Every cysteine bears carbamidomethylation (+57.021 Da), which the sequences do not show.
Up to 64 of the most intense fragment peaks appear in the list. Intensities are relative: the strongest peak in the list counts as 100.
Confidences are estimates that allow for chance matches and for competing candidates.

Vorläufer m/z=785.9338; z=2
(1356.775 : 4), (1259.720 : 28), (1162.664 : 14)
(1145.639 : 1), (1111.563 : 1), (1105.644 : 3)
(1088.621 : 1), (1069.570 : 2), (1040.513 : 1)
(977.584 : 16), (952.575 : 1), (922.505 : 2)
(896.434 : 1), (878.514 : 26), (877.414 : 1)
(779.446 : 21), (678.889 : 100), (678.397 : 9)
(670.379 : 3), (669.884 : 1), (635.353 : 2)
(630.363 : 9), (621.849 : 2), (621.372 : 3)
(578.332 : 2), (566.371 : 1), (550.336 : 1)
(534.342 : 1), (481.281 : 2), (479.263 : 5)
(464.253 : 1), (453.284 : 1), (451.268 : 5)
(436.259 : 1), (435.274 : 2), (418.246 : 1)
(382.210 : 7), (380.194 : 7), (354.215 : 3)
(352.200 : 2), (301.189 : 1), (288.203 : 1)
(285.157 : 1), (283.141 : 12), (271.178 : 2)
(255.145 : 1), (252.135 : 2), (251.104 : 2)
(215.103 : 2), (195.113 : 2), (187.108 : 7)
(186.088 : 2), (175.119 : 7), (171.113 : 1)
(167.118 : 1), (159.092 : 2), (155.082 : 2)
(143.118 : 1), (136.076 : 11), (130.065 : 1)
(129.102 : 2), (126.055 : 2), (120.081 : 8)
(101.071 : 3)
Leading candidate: DVPPGQVVTGSVFLR
Estimated confidence: 0.99
Alternative assignments: none in contention
PTMs: none
Molecular formula: C71H115N19O21
Calculated mass: 1569.8515 Da
Error: +1.0 ppm
Bond coverage: 13 of 14
Protein match: Complement C4-B-like (LOC113927201, A0A6J2DQU4)
Protein's organism: Zalophus californianus
Observed mass: 1569.853 Da
Order taken from the database: D1-V2
Fragment ions:
(1356.775 : 4) <y13+>, (1259.720 : 28) <y12+>, (1162.664 : 14) <y11+>
(1145.639 : 1) <y11-NH3+>, (1111.563 : 1) <?>, (1105.644 : 3) <y10+>
(1088.621 : 1) <y10-NH3+>, (1069.570 : 2) <?>, (1040.513 : 1) <?>
(977.584 : 16) <y9+>, (952.575 : 1) <?>, (922.505 : 2) <?>
(896.434 : 1) <?>, (878.514 : 26) <y8+>, (877.414 : 1) <?>
(779.446 : 21) <y7+>, (678.889 : 100) <y13++>, (678.397 : 9) <y6+>
(670.379 : 3) <y13-NH3++>, (669.884 : 1) <y13-H2O++>, (635.353 : 2) <?>
(630.363 : 9) <y12++>, (621.849 : 2) <y12-NH3++>, (621.372 : 3) <y5+>
(578.332 : 2) <internal PPGQVV>, (566.371 : 1) <?>, (550.336 : 1) <?>
(534.342 : 1) <y4+>, (481.281 : 2) <internal PGQVV>, (479.263 : 5) <internal PPGQV>
(464.253 : 1) <?>, (453.284 : 1) <?>, (451.268 : 5) <?>
(436.259 : 1) <?>, (435.274 : 2) <y3+>, (418.246 : 1) <y3-NH3+>
(382.210 : 7) <internal PGQV>, (380.194 : 7) <internal PPGQ>, (354.215 : 3) <?>
(352.200 : 2) <?>, (301.189 : 1) <?>, (288.203 : 1) <y2+>
(285.157 : 1) <internal GQV>, (283.141 : 12) <internal PGQ>, (271.178 : 2) <y2-NH3+>
(255.145 : 1) <?>, (252.135 : 2) <internal PPG>, (251.104 : 2) <?>
(215.103 : 2) <b2+>, (195.113 : 2) <internal PP>, (187.108 : 7) <a2+>
(186.088 : 2) <internal GQ>, (175.119 : 7) <y1+>, (171.113 : 1) <?>
(167.118 : 1) <internal PP-CO>, (159.092 : 2) <?>, (155.082 : 2) <internal PG>
(143.118 : 1) <?>, (136.076 : 11) <?>, (130.065 : 1) <?>
(129.102 : 2) <?>, (126.055 : 2) <?>, (120.081 : 8) <immonium F>
(101.071 : 3) <immonium Q>

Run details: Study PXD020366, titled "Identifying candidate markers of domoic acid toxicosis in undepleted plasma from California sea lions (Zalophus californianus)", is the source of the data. Biological source: Zalophus californianus. Re-analysis of undepleted plasma from California sea lions with or without chronic domoic acid toxicosis, to find candidate protein markers of the disease. 31 plasma samples (14 with toxicosis, 17 without) were analysed in randomized order by label-free shotgun proteomics, with a pooled sample as technical replicate. Recorded for this sample: material: plasma, undepleted. Protein digestion was performed with trypsin. These spectra were measured on Orbitrap Fusion Lumos.